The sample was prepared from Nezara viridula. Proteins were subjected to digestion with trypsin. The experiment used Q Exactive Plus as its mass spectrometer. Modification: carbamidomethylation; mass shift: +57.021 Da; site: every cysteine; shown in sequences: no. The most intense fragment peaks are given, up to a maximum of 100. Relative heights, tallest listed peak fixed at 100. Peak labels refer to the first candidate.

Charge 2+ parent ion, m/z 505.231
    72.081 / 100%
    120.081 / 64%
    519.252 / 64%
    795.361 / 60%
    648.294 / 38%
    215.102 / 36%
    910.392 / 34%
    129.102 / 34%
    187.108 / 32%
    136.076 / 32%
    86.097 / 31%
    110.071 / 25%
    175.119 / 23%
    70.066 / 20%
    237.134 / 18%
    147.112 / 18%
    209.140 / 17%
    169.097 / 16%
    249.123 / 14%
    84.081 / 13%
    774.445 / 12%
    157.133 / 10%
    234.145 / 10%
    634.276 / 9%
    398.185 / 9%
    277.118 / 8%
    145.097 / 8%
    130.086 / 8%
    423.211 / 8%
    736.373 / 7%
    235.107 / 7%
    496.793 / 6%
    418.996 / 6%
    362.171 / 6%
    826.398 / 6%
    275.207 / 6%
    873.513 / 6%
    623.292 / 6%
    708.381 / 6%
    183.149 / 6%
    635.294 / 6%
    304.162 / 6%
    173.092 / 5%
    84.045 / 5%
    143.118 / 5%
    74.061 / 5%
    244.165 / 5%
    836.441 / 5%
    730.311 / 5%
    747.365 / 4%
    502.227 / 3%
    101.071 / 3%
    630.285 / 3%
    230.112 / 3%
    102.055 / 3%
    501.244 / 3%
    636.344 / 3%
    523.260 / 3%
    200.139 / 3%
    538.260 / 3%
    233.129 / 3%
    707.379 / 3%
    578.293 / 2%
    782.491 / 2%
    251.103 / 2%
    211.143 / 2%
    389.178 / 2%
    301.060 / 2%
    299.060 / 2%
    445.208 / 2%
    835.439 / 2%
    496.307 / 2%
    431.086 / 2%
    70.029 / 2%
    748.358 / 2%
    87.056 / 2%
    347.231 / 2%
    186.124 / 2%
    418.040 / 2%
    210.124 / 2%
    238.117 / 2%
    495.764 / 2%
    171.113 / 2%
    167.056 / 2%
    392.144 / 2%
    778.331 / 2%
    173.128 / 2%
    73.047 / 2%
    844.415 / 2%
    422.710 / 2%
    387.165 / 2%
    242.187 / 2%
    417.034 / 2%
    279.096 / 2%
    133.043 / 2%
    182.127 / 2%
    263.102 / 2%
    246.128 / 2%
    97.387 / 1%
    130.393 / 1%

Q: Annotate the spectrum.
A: 72.081 [imm. V], 120.081 [imm. F], 519.252 [y4+], 795.361 [y6+], 648.294 [y5+], 215.102 [b2+], 910.392 [y7+], 187.108 [a2+], 175.119 [y1+], 249.123 [int. FE-CO], 398.185 [y6++], 277.118 [int. FE], 235.107 [int. DF-CO], 362.171 [b3+], 304.162 [y2+], 84.045 [imm. E-H2O], 502.227 [y4-NH3+], 101.071 [imm. Q], 630.285 [y5-H2O+], 102.055 [imm. E], 501.244 [y4-H2O+], 389.178 [y6-H2O++], 392.144 [int. DFE], 778.331 [y6-NH3+], 263.102 [int. DF]

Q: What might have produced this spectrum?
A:
1) VDFESQER, probability 0.99

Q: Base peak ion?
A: m/z 72.081 is identified as imm. V, representing the immonium ion of valine.